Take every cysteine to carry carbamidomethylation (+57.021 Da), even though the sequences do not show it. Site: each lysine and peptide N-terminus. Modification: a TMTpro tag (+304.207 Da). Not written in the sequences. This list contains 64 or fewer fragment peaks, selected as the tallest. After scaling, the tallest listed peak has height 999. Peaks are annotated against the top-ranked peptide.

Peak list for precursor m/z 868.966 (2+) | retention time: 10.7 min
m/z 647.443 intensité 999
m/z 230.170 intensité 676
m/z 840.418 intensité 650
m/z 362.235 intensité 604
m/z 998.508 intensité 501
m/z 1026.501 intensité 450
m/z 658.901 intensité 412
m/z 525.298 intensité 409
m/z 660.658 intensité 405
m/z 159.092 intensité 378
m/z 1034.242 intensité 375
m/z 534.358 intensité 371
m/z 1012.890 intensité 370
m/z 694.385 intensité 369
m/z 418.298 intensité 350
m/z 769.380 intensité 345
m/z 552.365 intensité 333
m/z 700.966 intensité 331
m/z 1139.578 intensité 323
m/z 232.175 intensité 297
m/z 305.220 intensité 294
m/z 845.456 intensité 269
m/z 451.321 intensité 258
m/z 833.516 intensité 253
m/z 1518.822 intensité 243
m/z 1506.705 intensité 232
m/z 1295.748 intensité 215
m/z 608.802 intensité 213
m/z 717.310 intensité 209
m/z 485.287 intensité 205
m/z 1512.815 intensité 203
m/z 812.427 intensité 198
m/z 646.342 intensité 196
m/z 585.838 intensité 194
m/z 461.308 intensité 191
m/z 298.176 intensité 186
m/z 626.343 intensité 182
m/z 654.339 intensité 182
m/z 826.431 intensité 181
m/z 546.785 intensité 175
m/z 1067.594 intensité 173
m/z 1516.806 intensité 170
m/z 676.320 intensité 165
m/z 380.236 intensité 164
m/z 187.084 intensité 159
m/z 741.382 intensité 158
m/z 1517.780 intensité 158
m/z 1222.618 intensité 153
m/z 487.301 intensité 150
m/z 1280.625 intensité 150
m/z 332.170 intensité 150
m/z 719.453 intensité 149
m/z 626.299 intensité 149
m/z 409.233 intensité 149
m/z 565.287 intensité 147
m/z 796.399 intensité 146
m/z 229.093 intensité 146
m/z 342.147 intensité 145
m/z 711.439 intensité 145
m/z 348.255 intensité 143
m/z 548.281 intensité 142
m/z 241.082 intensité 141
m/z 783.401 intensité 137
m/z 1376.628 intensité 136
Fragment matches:
647.443 → y(3)-CH4SO
840.418 → b(4)
362.235 → b(1)
998.508 → a(5)
1026.501 → b(5)
525.298 → b(2)
159.092 → imm. W
534.358 → y(2)-CH4SO
1139.578 → b(6)
451.321 → y(1)
833.516 → y(4)-CH4SO
812.427 → a(4)
626.343 → a(3)
654.339 → b(3)
1222.618 → b(7)-CH4SO
711.439 → y(3)
Match: GYEWWLM(ox)K
Confidence in the match: 99%
Mods: oxidation on M7; Molecular formula: C71[13C]14H123N13[15N]4O19S; Backbone bonds with an ion: 7 of 7; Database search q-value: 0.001; Organism: Homo sapiens; Order not fixed by the main ion series: none

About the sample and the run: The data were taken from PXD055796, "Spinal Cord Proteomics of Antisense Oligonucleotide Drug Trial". Taxon: Homo sapiens. Recorded for this sample: run type: fraction series; material: spinal cord tissue; extract: high-pH reversed-phase peptide fraction; fraction: 24. Enzyme: trypsin. Precursors were fragmented using HCD; instrument: Orbitrap Astral.